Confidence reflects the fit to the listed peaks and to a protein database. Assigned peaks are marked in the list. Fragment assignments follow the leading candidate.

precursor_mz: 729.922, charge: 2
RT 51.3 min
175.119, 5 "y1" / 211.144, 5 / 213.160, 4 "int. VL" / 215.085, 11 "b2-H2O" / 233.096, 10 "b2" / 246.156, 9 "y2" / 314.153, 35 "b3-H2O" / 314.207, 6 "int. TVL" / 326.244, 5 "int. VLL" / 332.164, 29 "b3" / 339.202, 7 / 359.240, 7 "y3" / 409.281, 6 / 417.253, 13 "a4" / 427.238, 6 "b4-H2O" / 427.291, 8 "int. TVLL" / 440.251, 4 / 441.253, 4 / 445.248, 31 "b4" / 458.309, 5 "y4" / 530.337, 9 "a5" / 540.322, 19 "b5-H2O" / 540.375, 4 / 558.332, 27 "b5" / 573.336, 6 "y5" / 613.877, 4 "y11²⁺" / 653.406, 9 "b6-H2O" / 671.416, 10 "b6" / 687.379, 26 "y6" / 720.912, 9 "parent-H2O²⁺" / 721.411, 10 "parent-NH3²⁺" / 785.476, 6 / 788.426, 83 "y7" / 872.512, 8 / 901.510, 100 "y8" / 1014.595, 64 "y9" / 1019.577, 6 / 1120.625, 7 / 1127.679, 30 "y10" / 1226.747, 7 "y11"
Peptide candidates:
- MTVLLITNDVLAR (0.99)
PTMs: none | Formula: C64H115N17O19S | Explained intensity: 91% | Bonds covered: 11 of 12 | Measured neutral mass: 1457.829 Da | Order not shown by the fragments: M1-T2

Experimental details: For these spectra the fragmentation method was HCD. Origin: chemical peptide synthesis.